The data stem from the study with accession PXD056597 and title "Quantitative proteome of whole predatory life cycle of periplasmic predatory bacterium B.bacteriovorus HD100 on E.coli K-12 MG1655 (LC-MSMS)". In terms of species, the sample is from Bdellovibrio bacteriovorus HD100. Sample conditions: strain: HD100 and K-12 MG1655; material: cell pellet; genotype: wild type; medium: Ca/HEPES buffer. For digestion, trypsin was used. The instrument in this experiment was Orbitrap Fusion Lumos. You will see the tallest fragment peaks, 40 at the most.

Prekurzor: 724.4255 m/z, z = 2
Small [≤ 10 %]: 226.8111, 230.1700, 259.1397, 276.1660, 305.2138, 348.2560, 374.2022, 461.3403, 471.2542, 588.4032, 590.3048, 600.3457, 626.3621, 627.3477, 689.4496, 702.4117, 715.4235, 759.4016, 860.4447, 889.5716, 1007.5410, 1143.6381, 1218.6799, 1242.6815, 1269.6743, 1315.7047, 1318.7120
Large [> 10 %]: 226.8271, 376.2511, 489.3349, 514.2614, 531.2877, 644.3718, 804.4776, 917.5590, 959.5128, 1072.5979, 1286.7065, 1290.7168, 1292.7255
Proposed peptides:
  [+304.2071]-AIVTDIPGTTR | 99%
Modified residues: a TMTpro tag on the N-terminus | Monoisotopic mass: 1446.8367 Da | Matched intensity: 61% | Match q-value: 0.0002 | Source protein: tRNA modification GTPase MnmE (mnmE, Q6MGL5) | Position in protein: 252-262 | Species: Bdellovibrio bacteriovorus | Neutral mass: 1446.836 Da
Fragment matches:
259.1397  y2-NH3
276.1660  y2
305.2138  whole tag
348.2560  a1
376.2511  b1
461.3403  a2
471.2542  y9-H2O 2+
489.3349  b2
514.2614  y5-NH3
531.2877  y5
588.4032  b3
626.3621  y6-H2O
627.3477  y6-NH3
644.3718  y6
689.4496  b4
715.4235  parent-H2O 2+
759.4016  y7
804.4776  b5
860.4447  y8
889.5716  a6
917.5590  b6
959.5128  y9
1072.5979  y10